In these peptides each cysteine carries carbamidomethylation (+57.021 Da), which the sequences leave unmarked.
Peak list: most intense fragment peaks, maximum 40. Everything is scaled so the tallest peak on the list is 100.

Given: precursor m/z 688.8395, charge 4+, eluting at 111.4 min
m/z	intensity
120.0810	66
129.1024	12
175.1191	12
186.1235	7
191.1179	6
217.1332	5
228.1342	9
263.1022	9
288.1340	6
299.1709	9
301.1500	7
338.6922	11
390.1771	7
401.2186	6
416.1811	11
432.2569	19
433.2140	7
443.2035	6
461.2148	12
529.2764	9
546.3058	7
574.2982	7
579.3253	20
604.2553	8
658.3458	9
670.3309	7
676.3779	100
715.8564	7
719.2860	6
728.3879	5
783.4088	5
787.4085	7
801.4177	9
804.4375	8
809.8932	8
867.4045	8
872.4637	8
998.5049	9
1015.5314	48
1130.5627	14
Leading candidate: AGFGGAIGGLAFDSTDGKDPNQPFSAVR
Assignment confidence: 99%
Chemical formula: C121H182N34O40
Monoisotopic mass: 2751.3253 Da
Explained intensity: 85%
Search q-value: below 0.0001
Organism: Helicobacter cinaedi
Order not fixed by the main ion series: A1-G5, G8-A11, S14-T15, G17-K18, P20-N21, S25-V27
Ion assignments:
ion	m/z
immonium F	120.0810
y(1)	175.1191
internal GK	186.1235
internal IGG	228.1342
internal FD	263.1022
internal GGAI	299.1709
internal DGK	301.1500
y(6)^2+	338.6922
b(5)	390.1771
internal DGKD	416.1811
y(4)	432.2569
b(6)-H2O	443.2035
b(6)	461.2148
a(7)	546.3058
b(7)	574.2982
y(5)	579.3253
y(12)^2+	658.3458
b(9)-H2O	670.3309
y(6)	676.3779
y(13)^2+	715.8564
b(10)-H2O	783.4088
y(7)-NH3	787.4085
y(7)	804.4375
y(15)^2+	809.8932
y(16)^2+	867.4045
b(11)	872.4637
y(9)-NH3	998.5049
y(9)	1015.5314
y(10)	1130.5627

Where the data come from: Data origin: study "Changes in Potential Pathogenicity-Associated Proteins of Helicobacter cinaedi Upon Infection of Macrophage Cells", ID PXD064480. Organism(s): Helicobacter cinaedi CCUG 18818 = ATCC BAA-847. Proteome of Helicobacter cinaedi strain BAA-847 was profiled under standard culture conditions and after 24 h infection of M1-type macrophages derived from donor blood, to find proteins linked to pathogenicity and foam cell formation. Experimental condition: strain: ATCC BAA-847. Enzyme used for proteolysis: trypsin. Which instrument? Q Exactive HF.